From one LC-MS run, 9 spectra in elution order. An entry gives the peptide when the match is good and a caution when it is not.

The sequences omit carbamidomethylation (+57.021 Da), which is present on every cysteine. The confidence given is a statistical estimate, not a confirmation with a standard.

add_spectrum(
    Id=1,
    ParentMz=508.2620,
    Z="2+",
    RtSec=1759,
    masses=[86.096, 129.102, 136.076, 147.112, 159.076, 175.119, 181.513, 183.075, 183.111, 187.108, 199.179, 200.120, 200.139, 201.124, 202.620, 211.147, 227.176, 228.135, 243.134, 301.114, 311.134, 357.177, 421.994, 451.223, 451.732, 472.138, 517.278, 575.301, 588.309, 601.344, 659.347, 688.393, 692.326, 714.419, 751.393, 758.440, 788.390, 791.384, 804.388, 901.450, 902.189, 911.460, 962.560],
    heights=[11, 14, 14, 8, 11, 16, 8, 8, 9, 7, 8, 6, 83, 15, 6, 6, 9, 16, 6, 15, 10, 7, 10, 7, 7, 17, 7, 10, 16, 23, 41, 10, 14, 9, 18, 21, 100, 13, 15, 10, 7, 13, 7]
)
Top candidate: NIEAAVQDR
Match probability: 99%
Fragment ions: 175.119 (y1), 517.278 (y4), 588.309 (y5), 659.347 (y6), 788.390 (y7), 228.135 (b2), 357.177 (b3), 200.139 (a2), 243.134 (internal-IE), 86.096 (imm(L/I))

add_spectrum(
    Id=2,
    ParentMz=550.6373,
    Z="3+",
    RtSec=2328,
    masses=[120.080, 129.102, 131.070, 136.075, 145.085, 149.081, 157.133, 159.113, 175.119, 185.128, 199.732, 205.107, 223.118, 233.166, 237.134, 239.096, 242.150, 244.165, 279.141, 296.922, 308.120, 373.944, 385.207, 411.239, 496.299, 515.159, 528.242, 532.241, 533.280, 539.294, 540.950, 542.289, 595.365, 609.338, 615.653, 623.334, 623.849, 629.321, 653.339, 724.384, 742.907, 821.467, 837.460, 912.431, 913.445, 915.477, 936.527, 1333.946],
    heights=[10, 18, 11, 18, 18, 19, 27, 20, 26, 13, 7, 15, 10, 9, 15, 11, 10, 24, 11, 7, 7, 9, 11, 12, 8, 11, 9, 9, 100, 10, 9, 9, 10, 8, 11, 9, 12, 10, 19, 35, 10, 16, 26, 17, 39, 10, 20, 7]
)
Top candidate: ALQGGTSVVIANGTHPK
Match probability: 90%
Fragment ions: 244.165 (y2), 539.294 (y5), 653.339 (y6), 724.384 (y7), 837.460 (y8), 936.527 (y9), 185.128 (b2), 129.102 (y1-18), 157.133 (a2)

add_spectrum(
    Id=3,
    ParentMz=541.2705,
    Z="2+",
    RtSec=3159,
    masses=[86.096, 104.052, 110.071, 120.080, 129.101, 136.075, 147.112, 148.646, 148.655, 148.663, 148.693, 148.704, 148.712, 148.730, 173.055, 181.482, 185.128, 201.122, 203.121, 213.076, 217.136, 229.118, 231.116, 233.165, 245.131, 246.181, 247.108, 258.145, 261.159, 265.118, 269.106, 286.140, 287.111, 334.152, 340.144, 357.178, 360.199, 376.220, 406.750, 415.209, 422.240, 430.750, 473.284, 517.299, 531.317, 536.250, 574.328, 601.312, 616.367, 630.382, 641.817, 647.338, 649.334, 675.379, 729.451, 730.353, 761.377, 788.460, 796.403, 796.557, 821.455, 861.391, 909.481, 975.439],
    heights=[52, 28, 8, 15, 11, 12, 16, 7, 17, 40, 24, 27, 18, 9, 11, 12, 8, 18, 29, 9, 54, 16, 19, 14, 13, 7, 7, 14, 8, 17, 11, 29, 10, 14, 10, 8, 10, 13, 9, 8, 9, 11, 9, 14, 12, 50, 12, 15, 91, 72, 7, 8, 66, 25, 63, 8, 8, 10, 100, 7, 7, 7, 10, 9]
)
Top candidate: GDIFICTQK
Match probability: 99%
Fragment ions: 147.112 (y1), 376.220 (y3), 536.250 (y4), 649.334 (y5), 796.403 (y6), 909.481 (y7), 173.055 (b2), 286.140 (b3), 129.101 (y1-18), 258.145 (a3), 86.096 (imm(L/I)), 120.080 (imm(F))

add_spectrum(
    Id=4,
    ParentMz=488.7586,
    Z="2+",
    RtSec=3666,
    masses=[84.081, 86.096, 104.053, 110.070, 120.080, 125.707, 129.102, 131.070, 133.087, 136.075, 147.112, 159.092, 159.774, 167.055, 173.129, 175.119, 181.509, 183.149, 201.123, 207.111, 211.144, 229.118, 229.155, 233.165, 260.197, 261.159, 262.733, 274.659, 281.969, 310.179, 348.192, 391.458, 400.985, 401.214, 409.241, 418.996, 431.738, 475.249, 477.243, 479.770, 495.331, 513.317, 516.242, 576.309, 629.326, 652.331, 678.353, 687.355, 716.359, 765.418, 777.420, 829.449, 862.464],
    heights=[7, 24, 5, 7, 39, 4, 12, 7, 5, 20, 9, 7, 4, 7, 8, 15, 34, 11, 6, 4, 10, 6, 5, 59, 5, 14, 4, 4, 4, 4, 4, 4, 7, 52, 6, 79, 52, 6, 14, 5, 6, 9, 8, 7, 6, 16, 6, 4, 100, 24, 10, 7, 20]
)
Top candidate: FISIDPER
Match probability: 99%
Fragment ions: 175.119 (y1), 401.214 (y3), 516.242 (y4), 629.326 (y5), 716.359 (y6), 829.449 (y7), 261.159 (b2), 348.192 (b3), 576.309 (b5), 233.165 (a2), 173.129 (internal-IS-28), 201.123 (internal-IS), 229.118 (internal-ID), 86.096 (imm(L/I)), 120.080 (imm(F))

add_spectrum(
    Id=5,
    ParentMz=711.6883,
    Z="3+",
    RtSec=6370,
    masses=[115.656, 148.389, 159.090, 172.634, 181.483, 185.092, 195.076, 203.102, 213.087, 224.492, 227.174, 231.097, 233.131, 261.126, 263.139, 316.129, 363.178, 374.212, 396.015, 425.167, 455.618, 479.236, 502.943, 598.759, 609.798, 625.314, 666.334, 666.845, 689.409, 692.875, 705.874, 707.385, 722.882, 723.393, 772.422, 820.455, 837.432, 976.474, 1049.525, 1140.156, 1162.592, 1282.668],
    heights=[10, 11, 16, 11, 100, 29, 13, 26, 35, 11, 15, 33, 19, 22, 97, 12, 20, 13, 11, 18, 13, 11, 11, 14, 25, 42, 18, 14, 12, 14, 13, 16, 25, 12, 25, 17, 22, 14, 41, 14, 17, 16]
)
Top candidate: ETETEVLLLEHDVPHQPF
Match probability: 90%
Fragment ions: 263.139 (y2), 625.314 (y5), 976.474 (y8), 609.798 (y10^2+), 666.334 (y11^2+), 722.882 (y12^2+), 772.422 (y13^2+), 231.097 (b2), 213.087 (b2-18), 203.102 (a2), 363.178 (internal-PHQ)

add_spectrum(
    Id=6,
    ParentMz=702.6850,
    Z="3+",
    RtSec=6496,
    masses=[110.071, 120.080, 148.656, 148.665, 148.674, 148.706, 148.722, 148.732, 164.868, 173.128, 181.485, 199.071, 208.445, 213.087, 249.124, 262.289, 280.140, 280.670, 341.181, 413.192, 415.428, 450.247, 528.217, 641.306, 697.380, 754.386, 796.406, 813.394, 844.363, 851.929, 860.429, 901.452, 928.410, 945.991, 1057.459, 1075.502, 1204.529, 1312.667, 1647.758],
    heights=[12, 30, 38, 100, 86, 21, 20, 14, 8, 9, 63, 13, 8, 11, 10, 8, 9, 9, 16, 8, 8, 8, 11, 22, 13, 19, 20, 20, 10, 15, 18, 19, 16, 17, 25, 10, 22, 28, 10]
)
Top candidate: ESGLQAAHPNSIFLIDHAW
Match probability: 90%
Fragment ions: 413.192 (y3), 528.217 (y4), 641.306 (y5), 754.386 (y6), 901.452 (y7), 1312.667 (y11), 796.406 (y14^2+), 860.429 (y15^2+), 851.929 (y15-17^2+), 199.071 (b2-18), 280.140 (internal-AAH), 110.071 (imm(H)), 120.080 (imm(F))

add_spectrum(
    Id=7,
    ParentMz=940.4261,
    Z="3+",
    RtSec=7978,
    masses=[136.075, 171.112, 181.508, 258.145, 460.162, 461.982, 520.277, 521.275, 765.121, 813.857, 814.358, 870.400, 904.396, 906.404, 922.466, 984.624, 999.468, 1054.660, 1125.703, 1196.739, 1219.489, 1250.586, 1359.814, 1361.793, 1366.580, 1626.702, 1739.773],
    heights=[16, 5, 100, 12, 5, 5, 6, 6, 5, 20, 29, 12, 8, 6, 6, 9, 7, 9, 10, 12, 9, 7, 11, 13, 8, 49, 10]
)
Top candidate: YSNEDTLSVALPYFWEHFDKDGW
Match probability: 60%
Other contenders: anything else (40%)
Fragment ions: 904.396 (y7), 1366.580 (y10), 1626.702 (y12), 813.857 (y12^2+), 1739.773 (y13), 870.400 (y13^2+), 258.145 (internal-SVA), 521.275 (internal-LPYF), 136.075 (imm(Y)), 814.358 (y12^2+ isotope)

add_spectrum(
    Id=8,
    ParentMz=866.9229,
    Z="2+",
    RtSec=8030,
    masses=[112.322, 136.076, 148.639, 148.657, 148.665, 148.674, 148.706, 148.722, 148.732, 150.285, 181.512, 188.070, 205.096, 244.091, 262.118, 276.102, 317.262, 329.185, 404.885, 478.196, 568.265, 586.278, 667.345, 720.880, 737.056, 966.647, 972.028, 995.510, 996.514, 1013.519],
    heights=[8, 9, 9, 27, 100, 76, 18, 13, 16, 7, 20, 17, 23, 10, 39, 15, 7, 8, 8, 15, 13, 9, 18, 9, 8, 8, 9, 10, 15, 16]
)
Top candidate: ELQNTVSQLLESEGW
Match probability: 90%
Fragment ions: 205.096 (y1), 262.118 (y2), 478.196 (y4), 586.278 (b5), 1013.519 (b9), 568.265 (b5-18), 667.345 (b6-18), 995.510 (b9-18), 996.514 (b9-17)

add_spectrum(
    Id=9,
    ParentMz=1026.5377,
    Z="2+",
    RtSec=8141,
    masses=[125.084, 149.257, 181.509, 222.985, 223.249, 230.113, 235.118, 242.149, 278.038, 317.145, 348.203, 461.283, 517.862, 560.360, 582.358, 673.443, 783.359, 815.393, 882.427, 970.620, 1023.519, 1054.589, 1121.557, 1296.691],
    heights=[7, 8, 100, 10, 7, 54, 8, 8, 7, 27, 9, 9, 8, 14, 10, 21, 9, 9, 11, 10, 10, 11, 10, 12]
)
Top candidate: LQLLNPEIEAEQILMSPN
Match probability: 60%
Other contenders: anything else (40%)
Fragment ions: 230.113 (y2), 317.145 (y3), 242.149 (b2), 582.358 (b5)

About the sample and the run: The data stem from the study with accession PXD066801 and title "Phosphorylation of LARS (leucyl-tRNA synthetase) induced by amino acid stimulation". This one is from Homo sapiens. The study asks which post-translational modifications leucyl-tRNA synthetase (LARS) acquires when cells are stimulated with amino acids, linked to its lysosomal, mTORC1-activating role. FLAG-tagged LARS expressed in HEK293T cells was affinity-purified after 24 h amino acid starvation or after 1 h amino acid restimulation, and the LARS gel band was analysed for phosphorylation. Recorded for this sample: strain: HEK293T; material: cells; genotype: overexpression of FLAG-tagged LARS; extract: anti-FLAG affinity purification, in-gel digest of LARS band. Cleaved with trypsin. Instrument | Orbitrap Eclipse.